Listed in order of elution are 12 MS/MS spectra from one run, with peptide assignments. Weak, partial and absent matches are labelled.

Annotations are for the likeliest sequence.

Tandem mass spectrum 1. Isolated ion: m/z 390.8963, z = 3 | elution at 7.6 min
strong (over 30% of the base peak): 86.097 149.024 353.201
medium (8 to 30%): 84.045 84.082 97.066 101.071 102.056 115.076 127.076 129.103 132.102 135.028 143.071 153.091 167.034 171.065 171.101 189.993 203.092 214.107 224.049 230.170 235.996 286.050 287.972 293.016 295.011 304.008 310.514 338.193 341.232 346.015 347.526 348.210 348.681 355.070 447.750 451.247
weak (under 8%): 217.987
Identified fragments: 132.102 -> y1 +L, 451.247 -> y7²⁺, 341.232 -> b3 +RLA, 447.750 -> b7-NH3²⁺, 84.045 -> immonium E-H2O, 86.097 -> immonium L/I, 101.071 -> immonium Q, 102.056 -> immonium E
First choice: RLAERERQL - 0.35

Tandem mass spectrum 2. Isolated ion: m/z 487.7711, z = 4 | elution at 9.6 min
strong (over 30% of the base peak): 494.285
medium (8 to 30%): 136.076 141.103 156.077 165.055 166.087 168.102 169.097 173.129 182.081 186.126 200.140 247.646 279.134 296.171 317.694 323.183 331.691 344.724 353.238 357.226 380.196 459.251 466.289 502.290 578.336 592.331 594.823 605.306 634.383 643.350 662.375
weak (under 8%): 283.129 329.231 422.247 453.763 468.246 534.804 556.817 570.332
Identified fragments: 182.081 -> y1 +Y, 283.129 -> y2 +T, 468.246 -> y4 +GK, 605.306 -> y5 +H, 594.823 -> y11²⁺, 643.350 -> y12²⁺ +P, 357.226 -> b3 +RTV, 494.285 -> b4 +H, 247.646 -> b4²⁺, 296.171 -> b5²⁺ +P, 662.375 -> b6 +A, 331.691 -> b6²⁺, 329.231 -> a3, 466.289 -> a4, 634.383 -> a6, 141.103 -> internal PA-CO, 169.097 -> internal PA, 186.126 -> internal GK, 323.183 -> internal HGK, 136.076 -> immonium Y
First choice: RTVHPAPPASTKVHGKTY with an M+1 precursor - 0.99
Monoisotopic mass: 1946.0486 Da
Intensity explained: 64%
Bonds covered: 9 of 17
Source protein: Putative monohem cytochrome c (NITMOv2_3641, A0A0K2GGE8)
Protein's organism: Nitrospira moscoviensis
Order not shown by the fragments: R1-V3, P8-V13, G15-K16

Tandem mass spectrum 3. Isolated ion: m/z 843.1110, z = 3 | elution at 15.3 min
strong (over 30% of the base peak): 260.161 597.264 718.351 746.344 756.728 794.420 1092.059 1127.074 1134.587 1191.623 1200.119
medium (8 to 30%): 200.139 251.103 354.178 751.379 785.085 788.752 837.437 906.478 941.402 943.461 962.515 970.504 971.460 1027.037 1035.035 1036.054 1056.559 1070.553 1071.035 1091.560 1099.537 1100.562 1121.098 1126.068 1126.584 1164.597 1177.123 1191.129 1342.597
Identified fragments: 260.161 -> y2 +IQ, 1164.597 -> y20²⁺, 1200.119 -> y21²⁺ +A, 200.139 -> b2 +KA, 1134.587 -> b20²⁺, 1191.129 -> b21²⁺ +I, 1126.584 -> y10-H2O, 1027.037 -> y18-NH3²⁺, 1091.560 -> y19-NH3²⁺, 1126.068 -> b20-NH3²⁺, 837.437 -> precursor-NH3³⁺, 1092.059 -> y19-NH3²⁺ isotope, 1191.623 -> b21²⁺ isotope
First choice: KAEEAEKARLEQERAAKEAEIQ - 0.60

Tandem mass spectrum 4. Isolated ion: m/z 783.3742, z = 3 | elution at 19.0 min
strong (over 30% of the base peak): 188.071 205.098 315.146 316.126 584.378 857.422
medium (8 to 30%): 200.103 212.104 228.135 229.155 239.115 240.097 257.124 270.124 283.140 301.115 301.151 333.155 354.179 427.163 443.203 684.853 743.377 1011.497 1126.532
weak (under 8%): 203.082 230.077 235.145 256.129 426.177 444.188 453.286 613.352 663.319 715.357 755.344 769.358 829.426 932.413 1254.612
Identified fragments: 205.098 -> y1 +W, 333.155 -> y2 +Q, 200.103 -> b3 +AAG, 301.151 -> b4 +T, 743.377 -> b8, 857.422 -> b9 +N, 1011.497 -> b11 +PG, 1126.532 -> b12 +N(+0.98), 1254.612 -> b13 +K, 663.319 -> b14²⁺ +A, 315.146 -> y2-H2O, 316.126 -> y2-NH3, 443.203 -> y3-H2O, 444.188 -> y3-NH3, 283.140 -> b4-H2O, 354.179 -> b5-H2O, 769.358 -> b16-NH3²⁺, 829.426 -> a9, 301.115 -> internal AND
First choice: AAGTATNRNPGN(+0.98)KANDAYVQQW - 0.80

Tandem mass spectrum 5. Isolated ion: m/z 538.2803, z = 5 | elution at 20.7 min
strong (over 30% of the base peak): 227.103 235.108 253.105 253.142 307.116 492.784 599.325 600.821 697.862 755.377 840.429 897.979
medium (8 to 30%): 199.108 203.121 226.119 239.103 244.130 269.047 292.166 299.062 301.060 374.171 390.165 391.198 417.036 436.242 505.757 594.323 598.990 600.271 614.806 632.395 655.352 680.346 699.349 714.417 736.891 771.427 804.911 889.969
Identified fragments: 714.417 -> y6, 492.784 -> y8²⁺ +NR, 600.821 -> y10²⁺ +TD, 697.862 -> y12²⁺ +GH, 755.377 -> y13²⁺ +D, 804.911 -> y14²⁺ +V, 840.429 -> y15²⁺ +A, 889.969 -> y16²⁺ +V, 244.130 -> b2 +KD, 391.198 -> b3 +F, 226.119 -> b2-H2O, 227.103 -> b2-NH3, 374.171 -> b3-NH3, 600.271 -> b5-NH3, 292.166 -> internal YK, 390.165 -> internal PEY
First choice: KDFPEYKVAVDGHTDNRPIRSEL with an M+1 precursor - 0.90
Monoisotopic mass: 2685.3511 Da
Intensity explained: 44%
Bonds covered: 10 of 22
Source protein: Putative Outer membrane protein, OmpA/MotB family (NITMOv2_0198, A0A0K2G6R5)
Protein's organism: Nitrospira moscoviensis
Order not shown by the fragments: K1-D2, P4-K7, G12-H13, T14-D15, N16-R17, P18-L23

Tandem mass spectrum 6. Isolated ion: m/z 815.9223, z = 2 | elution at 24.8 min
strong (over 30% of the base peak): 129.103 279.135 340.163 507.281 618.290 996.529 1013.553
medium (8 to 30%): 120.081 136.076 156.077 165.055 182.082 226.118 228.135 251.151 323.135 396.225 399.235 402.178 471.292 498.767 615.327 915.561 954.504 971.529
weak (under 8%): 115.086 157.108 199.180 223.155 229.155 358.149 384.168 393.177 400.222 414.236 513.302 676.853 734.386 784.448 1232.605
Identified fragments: 182.082 -> y1 +Y, 279.135 -> y2 +P, 393.177 -> y3 +N, 618.290 -> y6 +PGA, 1232.605 -> y11, 399.235 -> b3 +RIE, 1013.553 -> b8, 507.281 -> b8²⁺, 676.853 -> b12²⁺, 784.448 -> b6-NH3, 996.529 -> b8-NH3, 498.767 -> b8-NH3²⁺, 226.118 -> internal PGA, 340.163 -> internal PGAN, 120.081 -> immonium F, 136.076 -> immonium Y
First choice: RIEVRFPDPGANPY - 0.90
Monoisotopic mass: 1629.8263 Da
Intensity explained: 66%
Bonds covered: 5 of 13
Source protein: Glutamine synthetase (glnA, A0A0K2G9R8)
Protein's organism: Nitrospira moscoviensis
Order not shown by the fragments: R1-E3, V4-D8, P9-A11

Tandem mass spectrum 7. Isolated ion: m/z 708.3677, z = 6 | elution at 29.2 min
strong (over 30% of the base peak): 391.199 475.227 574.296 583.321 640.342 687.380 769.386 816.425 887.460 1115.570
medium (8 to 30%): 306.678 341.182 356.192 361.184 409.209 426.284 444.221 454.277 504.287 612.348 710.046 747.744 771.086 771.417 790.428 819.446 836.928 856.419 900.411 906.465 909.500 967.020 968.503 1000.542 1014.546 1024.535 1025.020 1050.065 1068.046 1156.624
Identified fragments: 361.184 -> y3 +ADR, 475.227 -> y4 +N, 574.296 -> y5 +V, 687.380 -> y6 +I, 816.425 -> y7 +E, 887.460 -> y8 +A, 1000.542 -> y9 +L, 1115.570 -> y10 +D, 444.221 -> b4, 640.342 -> b6 +PV, 769.386 -> b7 +E, 856.419 -> b8 +S, 612.348 -> a6, 341.182 -> internal PKD, 454.277 -> internal TRPV
First choice: ADTRPVESNDTEAGKSSN(+0.98)RRIEIVLYPKDLAEIVNADR with an M+2 precursor - 0.50; alternatively ADTRPVESN(+0.98)DTEAGKSSNRRIEIVLYPKDLAEIVNADR with an M+2 precursor - 0.30; alternatively ADTRPVESNDTEAGKSSNRRIEIVLYPKDLAEIVNADR with an M+3 precursor - 0.05
Source protein: OmpA-like domain-containing protein (NITMOv2_2507, A0A0K2GD97)
Protein's organism: Nitrospira moscoviensis

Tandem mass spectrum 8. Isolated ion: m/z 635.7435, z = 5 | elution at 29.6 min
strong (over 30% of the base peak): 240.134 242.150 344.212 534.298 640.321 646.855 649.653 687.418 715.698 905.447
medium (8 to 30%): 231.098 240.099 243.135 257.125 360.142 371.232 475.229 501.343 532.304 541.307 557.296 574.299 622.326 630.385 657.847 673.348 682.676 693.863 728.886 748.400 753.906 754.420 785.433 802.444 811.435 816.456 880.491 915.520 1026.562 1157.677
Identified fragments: 501.343 -> y4, 630.385 -> y5 +E, 816.456 -> y7 +N(+0.98)A, 915.520 -> y8 +V, 541.307 -> b9²⁺, 646.855 -> b11²⁺ +PN, 753.906 -> b13²⁺ +VD, 905.447 -> b16²⁺ +MGD, 649.653 -> b17³⁺ +H, 682.676 -> b18³⁺ +V, 715.698 -> b19³⁺ +V, 242.150 -> y2-H2O, 243.135 -> y2-NH3, 532.304 -> b9-H2O²⁺, 371.232 -> internal EKI
First choice: RGKHRPTFTPNVDMGDHVVIVN(+0.98)AEKIQL with an M+2 precursor - 0.90
Monoisotopic mass: 3171.6611 Da
Intensity explained: 45%
Bonds covered: 11 of 27
Source protein: Large ribosomal subunit protein uL13 (rplM, A0A0K2GC42)
Protein's organism: Nitrospira moscoviensis
Order not shown by the fragments: R1-T9, P10-N11, V12-D13, M14-D16, N22-A23, K25-L28

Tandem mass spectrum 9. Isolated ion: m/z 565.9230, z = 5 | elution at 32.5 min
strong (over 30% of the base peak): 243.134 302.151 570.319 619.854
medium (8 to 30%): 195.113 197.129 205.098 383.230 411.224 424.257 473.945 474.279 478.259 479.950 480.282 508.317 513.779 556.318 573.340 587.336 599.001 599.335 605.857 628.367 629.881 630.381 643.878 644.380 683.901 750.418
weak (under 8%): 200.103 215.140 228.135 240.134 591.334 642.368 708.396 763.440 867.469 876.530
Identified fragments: 478.259 -> b8²⁺, 513.779 -> b9²⁺ +A, 570.319 -> b10²⁺ +L, 619.854 -> b11²⁺ +V, 683.901 -> b12²⁺ +K, 479.950 -> b13³⁺ +A, 599.001 -> b16³⁺ +LED, 708.396 -> b19³⁺ +EKA, 243.134 -> y2-H2O, 480.282 -> b13³⁺ isotope, 599.335 -> b16³⁺ isotope
First choice: ERAKRQADALVKALEDEKAKLAQEL with an M+2 precursor - 0.90
Monoisotopic mass: 2822.5614 Da
Intensity explained: 35%
Bonds covered: 8 of 24
Source protein: OmpA-like domain-containing protein (NITMOv2_2507, A0A0K2GD97)
Protein's organism: Nitrospira moscoviensis
Order not shown by the fragments: E1-D8, L14-D16, E17-A19, K20-L25

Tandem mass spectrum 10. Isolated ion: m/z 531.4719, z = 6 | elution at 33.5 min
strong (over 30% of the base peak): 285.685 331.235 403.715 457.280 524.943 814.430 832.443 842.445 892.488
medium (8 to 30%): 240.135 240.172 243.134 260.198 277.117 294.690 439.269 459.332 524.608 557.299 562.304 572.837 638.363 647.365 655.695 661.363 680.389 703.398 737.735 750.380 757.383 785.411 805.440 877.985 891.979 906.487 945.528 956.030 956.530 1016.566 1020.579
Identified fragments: 260.198 -> y2 +KL, 331.235 -> y3 +A, 459.332 -> y4 +K, 294.690 -> y5²⁺ +E, 703.398 -> y6 +D, 832.443 -> y7 +E, 945.528 -> y8 +L, 1016.566 -> y9 +A, 572.837 -> y10²⁺ +K, 647.365 -> b18³⁺, 680.389 -> b19³⁺ +V, 285.685 -> y5-H2O²⁺, 814.430 -> y7-H2O, 240.172 -> b2-NH3, 243.134 -> internal EL, 457.280 -> internal EKAK
First choice: KKSSAGELERAKRQADALVKALEDEKAKL with an M+1 precursor - 0.90
Monoisotopic mass: 3181.7783 Da
Intensity explained: 47%
Bonds covered: 10 of 28
Source protein: OmpA-like domain-containing protein (NITMOv2_2507, A0A0K2GD97)
Protein's organism: Nitrospira moscoviensis
Order not shown by the fragments: K1-L18, K28-L29

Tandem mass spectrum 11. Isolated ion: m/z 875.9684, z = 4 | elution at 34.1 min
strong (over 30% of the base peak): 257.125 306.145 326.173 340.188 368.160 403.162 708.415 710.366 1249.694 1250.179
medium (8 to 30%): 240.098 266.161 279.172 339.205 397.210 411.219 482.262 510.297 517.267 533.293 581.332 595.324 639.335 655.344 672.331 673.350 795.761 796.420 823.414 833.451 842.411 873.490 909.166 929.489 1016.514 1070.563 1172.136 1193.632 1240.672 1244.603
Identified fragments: 306.145 -> y2 +TW, 1193.632 -> y22²⁺, 672.331 -> b7, 1016.514 -> b10 +KES, 1244.603 -> b12 +PM, 795.761 -> b23³⁺, 1249.694 -> b24²⁺ +L, 833.451 -> b24³⁺, 403.162 -> y3-H2O, 823.414 -> b16-NH3²⁺, 1240.672 -> b24-H2O²⁺, 340.188 -> internal LPE, 482.262 -> internal PELAA, 581.332 -> internal PELAAV
First choice: GVKGTNDKESPMPAIHKPPISLSLPELAAVDTW with an M+2 precursor - 0.60

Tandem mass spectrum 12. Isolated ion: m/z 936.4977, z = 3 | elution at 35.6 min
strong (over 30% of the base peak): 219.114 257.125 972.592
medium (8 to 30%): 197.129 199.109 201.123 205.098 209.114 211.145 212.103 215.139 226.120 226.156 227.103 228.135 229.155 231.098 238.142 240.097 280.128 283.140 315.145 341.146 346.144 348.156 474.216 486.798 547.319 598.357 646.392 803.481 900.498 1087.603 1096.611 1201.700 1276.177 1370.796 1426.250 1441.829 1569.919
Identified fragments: 547.319 -> y5, 646.392 -> y6 +V, 972.592 -> y9 +PTK, 486.798 -> y9²⁺, 1087.603 -> y10 +D, 1370.796 -> y13 +GII, 1441.829 -> y14 +A, 1569.919 -> y15 +K, 257.125 -> b3 +NAA, 240.097 -> b3-NH3, 341.146 -> b4-NH3, 199.109 -> internal PT, 231.098 -> internal TE, 346.144 -> internal VDM
First choice: NAATEEYVDMIKAGIIDPTKVSRTAL with an M+1 precursor - 0.90
Monoisotopic mass: 2805.4582 Da
Intensity explained: 47%
Bonds covered: 8 of 25
Source protein: Chaperonin GroEL (groEL, A0A0K2G9S5)
Protein's organism: Nitrospira moscoviensis
Order not shown by the fragments: N1-A3, T4-I11, G14-I16, P18-K20, S22-L26

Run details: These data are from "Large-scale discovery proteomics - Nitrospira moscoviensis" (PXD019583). Sample species: Nitrospira moscoviensis. Sample conditions: strain: M-1; genome: NZ_CP011801.1; material: cells; medium: NOB mineral salts medium with nitrite; setting: membrane bioreactor, steady state; extract: membrane protein fraction (DDM solubilised). Digestion: chymotrypsin. Run on Q Exactive.